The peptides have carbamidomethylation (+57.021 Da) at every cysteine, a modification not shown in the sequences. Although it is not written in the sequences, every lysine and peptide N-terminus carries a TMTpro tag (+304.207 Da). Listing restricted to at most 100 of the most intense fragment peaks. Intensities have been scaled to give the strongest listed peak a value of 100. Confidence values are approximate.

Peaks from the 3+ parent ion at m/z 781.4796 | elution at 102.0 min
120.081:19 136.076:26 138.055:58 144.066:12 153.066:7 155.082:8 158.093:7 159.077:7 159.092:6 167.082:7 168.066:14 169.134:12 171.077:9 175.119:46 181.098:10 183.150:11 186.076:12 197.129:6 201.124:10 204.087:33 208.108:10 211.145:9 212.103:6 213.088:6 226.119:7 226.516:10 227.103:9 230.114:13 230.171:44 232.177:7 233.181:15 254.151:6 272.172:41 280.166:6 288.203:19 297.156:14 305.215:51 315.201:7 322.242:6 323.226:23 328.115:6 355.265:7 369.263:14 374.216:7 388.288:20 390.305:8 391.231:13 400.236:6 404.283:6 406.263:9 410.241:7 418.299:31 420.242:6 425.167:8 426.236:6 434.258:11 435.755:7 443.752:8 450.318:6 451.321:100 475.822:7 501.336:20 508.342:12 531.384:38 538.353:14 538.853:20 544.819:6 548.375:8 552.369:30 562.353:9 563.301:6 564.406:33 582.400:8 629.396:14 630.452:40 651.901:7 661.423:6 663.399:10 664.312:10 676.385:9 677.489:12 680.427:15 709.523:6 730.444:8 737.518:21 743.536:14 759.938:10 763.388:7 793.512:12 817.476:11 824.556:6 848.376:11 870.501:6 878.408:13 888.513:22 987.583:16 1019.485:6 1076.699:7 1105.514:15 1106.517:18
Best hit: KPLEPESEFIIK, 99%
Mods: only the fixed ones
Chemical formula: C91[13C]21H183N17[15N]6O29
Precursor error: +3.9 ppm
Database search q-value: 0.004
Residues the ladder does not order: P2-E4, P5-E6, S7-E8
Explained peaks: 451.321 (y1), 564.406 (y2), 677.489 (y3), 824.556 (y4), 737.518 (b1), 369.263 (b1++), 1076.699 (b4), 538.853 (b4++), 651.901 (b6++), 759.938 (b8++), 709.523 (a1), 120.081 (F immonium), 305.215 (intact tag)

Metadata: The material is from Rattus norvegicus. The sample: material: whole brain. The digest was prepared with trypsin. Acquisition details: instrument Orbitrap Fusion, fragmentation HCD.